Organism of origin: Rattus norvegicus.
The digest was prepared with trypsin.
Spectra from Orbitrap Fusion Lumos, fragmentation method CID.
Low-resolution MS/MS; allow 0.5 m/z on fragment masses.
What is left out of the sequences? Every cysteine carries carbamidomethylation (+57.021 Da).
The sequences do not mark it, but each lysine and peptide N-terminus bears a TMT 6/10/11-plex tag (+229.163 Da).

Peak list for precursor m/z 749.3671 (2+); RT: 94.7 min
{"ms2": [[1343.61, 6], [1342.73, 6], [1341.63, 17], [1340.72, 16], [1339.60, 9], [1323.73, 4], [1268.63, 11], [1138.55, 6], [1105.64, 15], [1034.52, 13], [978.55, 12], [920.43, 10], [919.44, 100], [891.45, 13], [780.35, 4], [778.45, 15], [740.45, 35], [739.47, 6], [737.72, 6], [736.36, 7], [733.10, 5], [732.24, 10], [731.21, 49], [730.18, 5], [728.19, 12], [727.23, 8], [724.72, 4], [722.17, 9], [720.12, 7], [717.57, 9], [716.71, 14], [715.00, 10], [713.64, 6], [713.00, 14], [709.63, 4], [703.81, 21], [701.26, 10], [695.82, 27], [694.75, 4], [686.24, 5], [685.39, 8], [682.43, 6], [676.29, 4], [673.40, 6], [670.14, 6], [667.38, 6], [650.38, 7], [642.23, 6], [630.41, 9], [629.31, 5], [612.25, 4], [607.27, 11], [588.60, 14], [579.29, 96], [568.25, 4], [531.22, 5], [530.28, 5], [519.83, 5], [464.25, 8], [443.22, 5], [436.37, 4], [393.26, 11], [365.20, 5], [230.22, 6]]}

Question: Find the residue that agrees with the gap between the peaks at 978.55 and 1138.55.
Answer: That is a gap of 160.00, so it matches cysteine (C) with carbamidomethylation (residue mass 160.03).

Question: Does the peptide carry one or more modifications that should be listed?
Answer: No.

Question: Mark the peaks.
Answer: y(5)+ = 607.27; y(8)+ = 919.44; y(9)+ = 1034.52; y(10)+ = 1105.64; b(1)+ = 393.26; b(2)+ = 464.25; b(3)+ = 579.29; b(4)+ = 650.38; b(5)+ = 778.45; b(6)+ = 891.45; b(7)+ = 978.55; b(8)+ = 1138.55; b(10)+ = 1323.73; a(1)+ = 365.20; a(2)+ = 436.37; p-H2O++ = 740.45; y(8)+ iso1 = 920.43

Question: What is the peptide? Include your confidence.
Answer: YADAQLSCQGR
Posterior probability: 99%